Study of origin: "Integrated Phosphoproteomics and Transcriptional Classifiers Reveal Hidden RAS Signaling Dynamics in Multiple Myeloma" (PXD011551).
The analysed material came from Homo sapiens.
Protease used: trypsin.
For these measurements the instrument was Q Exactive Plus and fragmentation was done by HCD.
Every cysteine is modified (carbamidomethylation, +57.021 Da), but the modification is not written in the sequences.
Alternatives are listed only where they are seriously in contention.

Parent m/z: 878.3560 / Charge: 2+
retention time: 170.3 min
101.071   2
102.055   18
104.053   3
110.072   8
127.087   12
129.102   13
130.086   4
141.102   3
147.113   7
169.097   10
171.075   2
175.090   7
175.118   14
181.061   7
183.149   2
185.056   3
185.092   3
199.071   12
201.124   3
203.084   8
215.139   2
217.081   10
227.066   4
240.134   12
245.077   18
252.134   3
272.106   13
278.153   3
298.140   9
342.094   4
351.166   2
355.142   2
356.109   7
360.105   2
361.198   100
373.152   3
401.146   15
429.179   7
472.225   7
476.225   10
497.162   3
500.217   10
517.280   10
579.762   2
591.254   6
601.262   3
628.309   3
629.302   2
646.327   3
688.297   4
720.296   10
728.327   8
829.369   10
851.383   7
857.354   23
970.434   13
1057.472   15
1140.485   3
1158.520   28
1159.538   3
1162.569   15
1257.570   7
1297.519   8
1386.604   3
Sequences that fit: {"AMS[+79.9663]EVTSLHEDDWR": 0.99}
PTMs: phosphorylation on S3
Monoisotopic mass: 1754.6971 Da
Precursor mass error: +0.2 ppm
Protein's organism: Homo sapiens
Residues whose order the peaks leave open: A1-M2, S3-E4
Ions assigned: 361.20 -> y2 | 1158.52 -> y9 | 857.35 -> y6 | 245.08 -> internal-ED | 102.06 -> Imm-E | 401.15 -> b4-H3PO4 | 1057.47 -> y8 | 175.12 -> y1 | 272.11 -> b3-H3PO4 | 970.43 -> y7 | 829.37 -> p-H3PO4(2+) | 500.22 -> b5-H3PO4 | 217.08 -> internal-ED-CO | 476.23 -> y3 | 720.30 -> y5 | 110.07 -> Imm-H | 1297.52 -> b12-H3PO4 | 203.08 -> b2 | 728.33 -> y12-H3PO4(2+) | 1257.57 -> y10 | 175.09 -> a2 | 591.25 -> y4 | 227.07 -> internal-ED-H2O | 342.09 -> a3 | 688.30 -> b7-H3PO4 | 601.26 -> b6-H3PO4 | 104.05 -> Imm-M | 201.12 -> internal-VT | 497.16 -> internal-S[+79.9663]EVT | 629.30 -> y10(2+) | 579.76 -> y9(2+) | 360.11 -> internal-EDD